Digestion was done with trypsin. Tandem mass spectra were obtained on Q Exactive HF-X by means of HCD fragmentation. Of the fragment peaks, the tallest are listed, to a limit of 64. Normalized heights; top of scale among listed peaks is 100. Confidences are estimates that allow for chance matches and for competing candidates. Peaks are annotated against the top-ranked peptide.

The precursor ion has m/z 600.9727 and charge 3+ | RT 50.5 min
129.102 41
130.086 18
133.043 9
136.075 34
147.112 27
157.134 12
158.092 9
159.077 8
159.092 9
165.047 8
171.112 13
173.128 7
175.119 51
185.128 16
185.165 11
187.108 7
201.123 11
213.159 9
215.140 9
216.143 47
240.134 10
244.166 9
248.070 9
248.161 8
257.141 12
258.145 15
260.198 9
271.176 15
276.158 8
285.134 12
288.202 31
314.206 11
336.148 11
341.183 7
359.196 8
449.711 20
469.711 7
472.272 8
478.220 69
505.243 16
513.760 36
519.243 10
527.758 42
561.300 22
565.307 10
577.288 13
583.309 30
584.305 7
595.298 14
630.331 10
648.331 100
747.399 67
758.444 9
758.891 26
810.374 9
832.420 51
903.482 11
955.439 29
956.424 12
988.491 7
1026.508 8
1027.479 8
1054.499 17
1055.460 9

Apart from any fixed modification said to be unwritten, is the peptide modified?
No, nothing to report.

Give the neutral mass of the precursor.
1799.896 Da, found by subtracting 1.00728 from the m/z and multiplying the difference by 3.

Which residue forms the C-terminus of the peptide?
Arginine, R.

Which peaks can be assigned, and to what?
175.119 (y(1) +R), 288.202 (y(2) +L), 561.300 (y(5) +SGE), 648.331 (y(6) +S), 747.399 (y(7) +V), 903.482 (y(9) +GV), 758.891 (y(14)^2), 832.420 (y(15)^2 +F), 285.134 (b(2) +HF), 336.148 (b(5)^2 +DRD), 449.711 (b(7)^2 +LN), 955.439 (b(8) +G), 478.220 (b(8)^2), 1054.499 (b(9) +V), 527.758 (b(9)^2), 577.288 (b(10)^2 +V), 158.092 (y(1)-17), 271.176 (y(2)-17), 630.331 (y(6)-18), 469.711 (b(8)-17^2), 519.243 (b(9)-17^2), 257.141 (a(2)), 1026.508 (a(9)), 595.298 (precursor-17^3), 187.108 (VS internal)

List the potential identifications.
HFDRDLNGVVSSGELR
Certainty: near certain, 99%
Runners-up: none found

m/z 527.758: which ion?
Ion b(9)^2 is the peak at m/z 527.758: the first 9 residues (HFDRDLNGV), charge 2+.

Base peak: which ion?
The peak at m/z 648.331 is y(6): the last 6 residues (SSGELR), charge 1+.

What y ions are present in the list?
y1, y2, y5, y6, y7, y9, y14 and y15.

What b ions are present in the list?
b2, b5, b7, b8, b9 and b10.